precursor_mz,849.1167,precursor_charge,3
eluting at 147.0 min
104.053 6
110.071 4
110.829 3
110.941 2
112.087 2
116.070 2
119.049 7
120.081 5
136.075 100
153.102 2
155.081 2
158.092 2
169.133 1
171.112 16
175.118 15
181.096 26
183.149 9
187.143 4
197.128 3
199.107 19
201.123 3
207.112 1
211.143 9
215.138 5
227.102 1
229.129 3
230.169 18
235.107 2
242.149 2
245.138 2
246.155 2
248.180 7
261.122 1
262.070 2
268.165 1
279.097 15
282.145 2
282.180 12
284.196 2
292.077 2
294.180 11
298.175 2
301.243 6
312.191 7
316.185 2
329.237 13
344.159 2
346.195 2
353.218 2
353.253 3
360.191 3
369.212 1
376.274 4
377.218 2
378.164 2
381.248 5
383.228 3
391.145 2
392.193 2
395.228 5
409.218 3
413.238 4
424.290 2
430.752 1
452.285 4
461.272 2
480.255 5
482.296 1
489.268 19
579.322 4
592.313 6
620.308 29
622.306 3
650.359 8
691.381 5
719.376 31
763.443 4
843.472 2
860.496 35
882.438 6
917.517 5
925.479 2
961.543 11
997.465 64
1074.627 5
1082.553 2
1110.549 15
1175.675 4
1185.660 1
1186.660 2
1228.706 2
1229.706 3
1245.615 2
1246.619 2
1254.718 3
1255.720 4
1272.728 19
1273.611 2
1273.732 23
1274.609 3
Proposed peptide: (+229.16)-VC(+57.02)MVYDLYPTLTPLAVAYAR (99%)
Mods: a TMT 6/10/11-plex tag on the N-terminus and carbamidomethylation on C2
Precursor error: -1.6 ppm
Backbone bonds with an ion: 19 of 19
Source protein: Bifunctional purine biosynthesis protein ATIC (Atic, Q9CWJ9)
Protein positions: 286-305
Order not fixed by the main ion series: none
Annotation: 175.12 [y1]; 246.16 [y2]; 409.22 [y3]; 480.26 [y4]; 579.32 [y5]; 650.36 [y6]; 763.44 [y7]; 860.50 [y8]; 430.75 [y8++]; 961.54 [y9]; 1074.63 [y10]; 1175.68 [y11]; 1272.73 [y12]; 329.24 [b1]; 489.27 [b2]; 620.31 [b3]; 719.38 [b4]; 882.44 [b5]; 997.47 [b6]; 1110.55 [b7]; 1273.61 [b8]; 158.09 [y1-NH3]; 229.13 [y2-NH3]; 392.19 [y3-NH3]; 843.47 [y8-NH3]; 1254.72 [y12-H2O]; 301.24 [a1]; 461.27 [a2]; 592.31 [a3]; 691.38 [a4]; 1082.55 [a7]; 1245.62 [a8]; 171.11 [int(AV)]; 181.10 [int(PT-H2O)]; 183.15 [int(PL-CO)]; 187.14 [int(TL-CO)]; 197.13 [int(TL-H2O)]; 199.11 [int(PT)]; 207.11 [int(AY-CO)]; 211.14 [int(PL)]; 215.14 [int(TL)]; 235.11 [int(AY)]; 242.15 [int(AVA)]; 261.12 [int(YP)]; 279.10 [int(YD)]; 282.18 [int(PLA)]; 284.20 [int(LAV)]; 292.08 [int(C(+57.02)M)]; 294.18 [int(PTL-H2O)]; 298.18 [int(TLT-H2O)]; 312.19 [int(PTL)]; 316.19 [int(TLT)]; 378.16 [int(VYD)]; 381.25 [int(PLAV)]; 383.23 [int(TPLA)]; 391.15 [int(C(+57.02)MV)]; 413.24 [int(PTLT)]; 452.29 [int(PLAVA)]; 104.05 [M immonium]; 112.09 [R-NH3 immonium]; 136.08 [Y immonium]; 230.17 [whole tag]; 1246.62 [a8 isotope]; 1255.72 [y12-H2O isotope]; 1273.73 [y12 isotope]; 1274.61 [b8 isotope]

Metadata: The sample was taken from Mus musculus. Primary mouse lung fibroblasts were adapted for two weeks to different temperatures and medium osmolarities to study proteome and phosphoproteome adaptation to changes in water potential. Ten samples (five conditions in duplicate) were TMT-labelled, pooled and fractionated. Recorded for this sample: material: primary lung fibroblasts; tmt channels: control, hypoosmotic, hyperosmotic, low temperature, high temperature (duplicates) mixed in one run. Proteins were digested with trypsin. Fragment spectra were generated by HCD and measured on Q Exactive.